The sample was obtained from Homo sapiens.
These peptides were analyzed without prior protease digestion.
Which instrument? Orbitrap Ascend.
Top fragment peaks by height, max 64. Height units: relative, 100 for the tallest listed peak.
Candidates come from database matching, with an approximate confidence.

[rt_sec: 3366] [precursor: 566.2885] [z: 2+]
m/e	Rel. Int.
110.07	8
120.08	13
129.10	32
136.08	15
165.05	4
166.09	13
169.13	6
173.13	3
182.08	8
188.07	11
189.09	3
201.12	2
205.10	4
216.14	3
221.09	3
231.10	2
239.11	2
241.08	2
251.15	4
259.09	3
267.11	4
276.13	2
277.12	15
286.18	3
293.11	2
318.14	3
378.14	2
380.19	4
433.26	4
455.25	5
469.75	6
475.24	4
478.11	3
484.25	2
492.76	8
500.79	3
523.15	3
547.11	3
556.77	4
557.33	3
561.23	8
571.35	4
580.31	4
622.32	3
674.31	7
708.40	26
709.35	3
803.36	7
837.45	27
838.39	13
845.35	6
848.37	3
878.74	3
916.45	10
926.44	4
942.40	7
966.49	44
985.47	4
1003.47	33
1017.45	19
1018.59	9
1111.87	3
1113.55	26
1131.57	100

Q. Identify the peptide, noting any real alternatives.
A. {"KSLELHEEF": 0.99}

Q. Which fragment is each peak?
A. prec 1131.57, b(8) 966.49, y(8) 1003.47, b(7) 837.45, b(6) 708.40, y(2)-H2O 277.12, immonium F 120.08, y(1) 166.09, y(7) 916.45, y(4) 561.23, immonium H 110.07, y(6) 803.36, y(5) 674.31, y(8)-H2O 985.47, b(8)-NH3²⁺ 475.24, b(5) 571.35, internal-ELH 380.19, b(5)²⁺ 286.18, b(2) 216.14

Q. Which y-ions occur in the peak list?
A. y1, y4, y5, y6, y7 and y8.